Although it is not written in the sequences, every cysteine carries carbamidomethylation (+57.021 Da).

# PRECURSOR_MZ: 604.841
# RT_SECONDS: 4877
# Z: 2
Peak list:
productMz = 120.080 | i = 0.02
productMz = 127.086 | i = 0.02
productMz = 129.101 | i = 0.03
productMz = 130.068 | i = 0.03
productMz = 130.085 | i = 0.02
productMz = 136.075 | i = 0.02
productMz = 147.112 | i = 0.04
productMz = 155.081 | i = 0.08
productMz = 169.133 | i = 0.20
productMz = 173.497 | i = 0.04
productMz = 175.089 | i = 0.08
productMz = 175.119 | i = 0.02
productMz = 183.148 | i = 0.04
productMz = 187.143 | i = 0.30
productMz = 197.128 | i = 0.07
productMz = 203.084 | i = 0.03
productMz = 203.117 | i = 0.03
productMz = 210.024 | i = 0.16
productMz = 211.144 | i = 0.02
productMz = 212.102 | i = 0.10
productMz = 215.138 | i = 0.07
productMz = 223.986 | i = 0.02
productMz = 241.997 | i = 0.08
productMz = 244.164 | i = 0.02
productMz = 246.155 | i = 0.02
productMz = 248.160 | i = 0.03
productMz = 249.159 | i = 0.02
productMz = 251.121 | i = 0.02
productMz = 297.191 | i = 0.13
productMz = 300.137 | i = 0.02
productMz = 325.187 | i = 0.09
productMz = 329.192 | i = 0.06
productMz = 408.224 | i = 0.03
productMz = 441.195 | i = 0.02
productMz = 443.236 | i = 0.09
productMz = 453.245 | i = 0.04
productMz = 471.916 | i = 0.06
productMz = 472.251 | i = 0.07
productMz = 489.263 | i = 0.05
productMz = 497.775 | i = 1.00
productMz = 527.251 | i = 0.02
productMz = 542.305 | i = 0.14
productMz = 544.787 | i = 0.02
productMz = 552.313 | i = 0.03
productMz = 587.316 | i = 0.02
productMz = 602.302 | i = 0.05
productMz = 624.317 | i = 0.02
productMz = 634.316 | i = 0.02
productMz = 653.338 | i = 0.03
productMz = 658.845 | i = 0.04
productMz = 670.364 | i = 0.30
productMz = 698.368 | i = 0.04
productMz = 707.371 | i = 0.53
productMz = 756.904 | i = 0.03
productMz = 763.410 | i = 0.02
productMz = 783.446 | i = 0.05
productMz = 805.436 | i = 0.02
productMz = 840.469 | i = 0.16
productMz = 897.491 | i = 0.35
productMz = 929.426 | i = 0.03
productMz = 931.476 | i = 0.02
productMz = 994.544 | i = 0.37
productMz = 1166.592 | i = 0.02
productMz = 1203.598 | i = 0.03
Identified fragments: 175.119: y1+ +R | 329.192: y3+ +GP | 443.236: y4+ +N | 542.305: y5+ +V | 670.364: y6+ +Q | 783.446: y7+ +I | 840.469: y8+ +G | 897.491: y9+ +G | 994.544: y10+ +P | 497.775: y10++ | 215.138: b2+ +TL | 653.338: y6-NH3+ | 489.263: y10-NH3++ | 197.128: b2-H2O+ | 408.224: b5-H2O+ | 187.143: a2+ | 127.086: internal PG-CO | 155.081: internal PG | 183.148: internal LP-CO | 211.144: internal LP | 212.102: internal PGG | 325.187: internal LPGG | 453.245: internal PGGIQ | 552.313: internal PGGIQV
Suggested sequence: TLPGGIQVNGPR 99%
Monoisotopic mass: 1207.6673 Da; Backbone bonds with an ion: 9 of 11; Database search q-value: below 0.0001; From protein: Guanylate-binding protein 5 (Gbp5, Q8CFB4); Protein's organism: Mus musculus; Order taken from the database: T1-L2, G10-P11

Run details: The biological source of the sample is Mus musculus. The study asks why tumor-associated macrophages cross-present antigens poorly, linking this to hyperactive lysosomal cysteine protease activity, and tests a lysosome-targeted DNA nanodevice (E64-DNA) that inhibits these proteases in mouse tumor models. Proteomics compared whole-cell lysates of M1 and M2 bone marrow-derived macrophages and sorted M1-like and M2-like tumor-associated macrophages. Proteolysis: trypsin. The instrument in this experiment was Orbitrap Fusion Lumos; ions were fragmented by HCD.